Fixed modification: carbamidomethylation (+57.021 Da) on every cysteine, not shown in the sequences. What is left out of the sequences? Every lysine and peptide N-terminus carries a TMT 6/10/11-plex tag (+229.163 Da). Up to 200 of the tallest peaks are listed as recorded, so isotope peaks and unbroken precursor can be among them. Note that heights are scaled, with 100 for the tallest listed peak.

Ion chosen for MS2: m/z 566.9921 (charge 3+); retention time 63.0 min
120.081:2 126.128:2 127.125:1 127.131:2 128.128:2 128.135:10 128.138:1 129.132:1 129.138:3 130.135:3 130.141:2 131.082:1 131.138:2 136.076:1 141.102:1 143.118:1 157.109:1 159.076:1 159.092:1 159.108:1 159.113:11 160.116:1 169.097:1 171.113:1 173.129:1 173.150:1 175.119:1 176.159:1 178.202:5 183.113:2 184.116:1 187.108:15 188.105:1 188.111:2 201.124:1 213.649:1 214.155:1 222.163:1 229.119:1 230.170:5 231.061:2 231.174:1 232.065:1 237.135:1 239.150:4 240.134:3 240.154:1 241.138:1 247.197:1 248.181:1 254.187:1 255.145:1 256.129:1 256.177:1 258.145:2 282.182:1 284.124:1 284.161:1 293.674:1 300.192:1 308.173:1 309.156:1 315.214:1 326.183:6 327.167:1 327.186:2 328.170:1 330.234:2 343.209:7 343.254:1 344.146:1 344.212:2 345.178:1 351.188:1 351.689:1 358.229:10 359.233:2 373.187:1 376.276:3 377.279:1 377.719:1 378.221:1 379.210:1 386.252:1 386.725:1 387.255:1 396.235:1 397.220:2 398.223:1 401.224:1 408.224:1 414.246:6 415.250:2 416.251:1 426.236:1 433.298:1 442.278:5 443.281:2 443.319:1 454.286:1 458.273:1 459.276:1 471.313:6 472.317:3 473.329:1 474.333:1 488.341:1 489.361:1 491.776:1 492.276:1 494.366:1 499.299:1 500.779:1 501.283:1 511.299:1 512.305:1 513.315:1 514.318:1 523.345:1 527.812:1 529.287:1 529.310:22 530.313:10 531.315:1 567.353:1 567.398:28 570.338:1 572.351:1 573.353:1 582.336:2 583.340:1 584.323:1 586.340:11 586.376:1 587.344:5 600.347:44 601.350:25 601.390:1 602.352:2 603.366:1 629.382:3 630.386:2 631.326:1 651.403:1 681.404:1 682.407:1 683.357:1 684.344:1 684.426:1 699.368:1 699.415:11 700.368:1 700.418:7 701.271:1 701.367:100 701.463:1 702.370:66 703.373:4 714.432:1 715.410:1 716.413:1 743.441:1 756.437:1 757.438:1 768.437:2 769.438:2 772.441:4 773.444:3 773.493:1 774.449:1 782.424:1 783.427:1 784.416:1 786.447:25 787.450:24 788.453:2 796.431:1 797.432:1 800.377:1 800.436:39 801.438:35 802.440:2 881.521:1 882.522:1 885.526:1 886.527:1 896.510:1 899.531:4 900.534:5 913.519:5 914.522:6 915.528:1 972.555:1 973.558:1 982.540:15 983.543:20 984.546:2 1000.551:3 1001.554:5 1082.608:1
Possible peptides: {"QIDDVLSVASVRPA": 0.99}
Monoisotopic mass: 1697.9515 Da | Error: +1.8 ppm | Explained intensity: 80% | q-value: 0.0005 | Cleavage: one end was not made by the enzyme
Fragment annotation: 126.128 -> reporter, 127.125 -> reporter, 127.131 -> reporter, 128.128 -> reporter, 128.135 -> reporter, 128.138 -> reporter, 129.132 -> reporter, 129.138 -> reporter, 130.135 -> reporter, 130.141 -> reporter, 131.082 -> internal AS-CO, 131.138 -> reporter, 143.118 -> internal VA-CO, 159.076 -> internal AS, 169.097 -> y2-H2O, 171.113 -> internal VA, 173.129 -> internal LS-CO, 183.113 -> internal LS-H2O, 184.116 -> internal LS-H2O isotope, 187.108 -> y2, 188.111 -> y2 isotope, 201.124 -> internal LS, 229.119 -> internal ID, 230.170 -> cleaved tag, 231.061 -> internal DD, 231.174 -> cleaved tag isotope, 232.065 -> internal DD isotope, 240.134 -> internal SVA-H2O, 241.138 -> internal SVA-H2O isotope, 256.177 -> internal VR, 258.145 -> internal SVA, 282.182 -> internal VLS-H2O, 300.192 -> internal VLS, 326.183 -> y3-NH3, 327.186 -> y3-NH3 isotope, 330.234 -> a1, 343.209 -> y3, 344.146 -> internal IDD, 344.212 -> y3 isotope, 345.178 -> internal SVAS, 358.229 -> b1, 359.233 -> b1 isotope, 414.246 -> internal ASVR, 415.250 -> internal ASVR isotope, 416.251 -> internal ASVR 2nd isotope, 442.278 -> y4, 443.281 -> y4 isotope, 443.319 -> a2, 454.286 -> b2-NH3, 471.313 -> b2, 472.317 -> b2 isotope, 511.299 -> y5-H2O, 512.305 -> y5-H2O isotope, 529.310 -> y5, 530.313 -> y5 isotope, 531.315 -> y5 2nd isotope, 582.336 -> y6-H2O, 583.340 -> y6-H2O isotope, 586.340 -> b3, 587.344 -> b3 isotope, 600.347 -> y6, 601.350 -> y6 isotope, 602.352 -> y6 2nd isotope, 681.404 -> y7-H2O, 683.357 -> b4-H2O, 684.344 -> b4-NH3, 699.415 -> y7, 700.418 -> y7 isotope, 701.367 -> b4, 702.370 -> b4 isotope, 703.373 -> b4 2nd isotope, 768.437 -> y8-H2O, 769.438 -> y8-H2O isotope, 772.441 -> a5, 773.444 -> a5 isotope, 774.449 -> a5 2nd isotope, 782.424 -> b5-H2O, 786.447 -> y8, 787.450 -> y8 isotope, 788.453 -> y8 2nd isotope, 800.436 -> b5, 801.438 -> b5 isotope, 802.440 -> b5 2nd isotope, 881.521 -> y9-H2O, 885.526 -> a6, 899.531 -> y9, 913.519 -> b6, 972.555 -> a7, 973.558 -> a7 isotope, 982.540 -> b7-H2O, 1000.551 -> b7

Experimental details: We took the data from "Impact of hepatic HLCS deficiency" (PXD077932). The sample derives from Mus musculus. Sample conditions: run type: fraction series; material: liver; genotype: Hlcs floxed; time: 24 h fasted; tmt mix: eGFP-injected control and iCre-injected Hlcs liver knockout; fraction: 4. The enzyme used for digestion was trypsin. The instrument in this experiment was Orbitrap Fusion Lumos; ions were fragmented by HCD.